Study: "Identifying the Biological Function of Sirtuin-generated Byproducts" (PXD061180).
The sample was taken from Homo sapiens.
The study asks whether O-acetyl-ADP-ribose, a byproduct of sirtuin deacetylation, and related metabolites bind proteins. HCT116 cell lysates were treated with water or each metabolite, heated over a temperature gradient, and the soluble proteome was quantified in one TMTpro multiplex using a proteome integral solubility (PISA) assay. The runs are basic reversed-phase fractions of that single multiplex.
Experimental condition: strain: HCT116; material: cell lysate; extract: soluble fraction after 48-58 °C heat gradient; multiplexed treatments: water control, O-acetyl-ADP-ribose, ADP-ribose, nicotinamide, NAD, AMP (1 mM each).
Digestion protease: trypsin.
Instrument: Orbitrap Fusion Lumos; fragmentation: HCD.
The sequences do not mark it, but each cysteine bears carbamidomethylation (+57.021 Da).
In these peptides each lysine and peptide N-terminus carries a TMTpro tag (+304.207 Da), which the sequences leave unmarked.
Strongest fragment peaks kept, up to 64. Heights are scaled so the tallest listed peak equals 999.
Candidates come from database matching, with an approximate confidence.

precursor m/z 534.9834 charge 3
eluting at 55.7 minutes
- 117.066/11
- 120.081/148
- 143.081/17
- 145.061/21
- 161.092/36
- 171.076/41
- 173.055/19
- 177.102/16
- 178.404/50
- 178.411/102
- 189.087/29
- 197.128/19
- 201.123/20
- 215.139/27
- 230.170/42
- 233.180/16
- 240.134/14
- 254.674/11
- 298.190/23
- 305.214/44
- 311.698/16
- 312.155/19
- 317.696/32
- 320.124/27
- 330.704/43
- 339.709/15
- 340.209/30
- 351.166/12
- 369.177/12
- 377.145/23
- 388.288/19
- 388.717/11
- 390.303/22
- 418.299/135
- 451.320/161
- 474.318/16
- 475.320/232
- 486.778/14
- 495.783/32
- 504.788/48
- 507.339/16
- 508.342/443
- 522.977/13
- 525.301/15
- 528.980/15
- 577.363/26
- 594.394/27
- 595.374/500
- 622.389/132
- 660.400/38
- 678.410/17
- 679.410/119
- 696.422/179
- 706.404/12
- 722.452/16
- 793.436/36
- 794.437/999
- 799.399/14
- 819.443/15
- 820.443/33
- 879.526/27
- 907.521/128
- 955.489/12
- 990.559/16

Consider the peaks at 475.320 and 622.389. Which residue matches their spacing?
The spacing of 147.069 matches phenylalanine (F), whose residue mass is 147.068.

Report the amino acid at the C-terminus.
K (lysine).

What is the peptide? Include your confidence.
LGFGDLTSGK
P(correct): 0.99

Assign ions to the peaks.
117.07 int. SG-CO
120.08 Imm-F
145.06 int. SG
161.09 int. TS-CO
171.08 int. TS-H2O
173.06 int. GD
189.09 int. TS
197.13 int. LT-H2O
215.14 int. LT
254.67 y2 2+
298.19 y3 2+
305.21 tag ion
320.12 int. FGD
339.71 y4-H2O 2+
377.15 int. GFGD
390.30 a1
418.30 b1
451.32 y1
475.32 b2
508.34 y2
528.98 precursor-H2O 3+
577.36 y3-H2O
594.39 a3
595.37 y3
622.39 b3
678.41 y4-H2O
679.41 b4
696.42 y4
794.44 b5
879.53 a6
907.52 b6
990.56 b7-H2O

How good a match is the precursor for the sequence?
The calculated m/z comes out at 534.9831, for an error of +0.6 ppm.

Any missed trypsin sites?
No, none.

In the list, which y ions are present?
y1, y2, y3 and y4.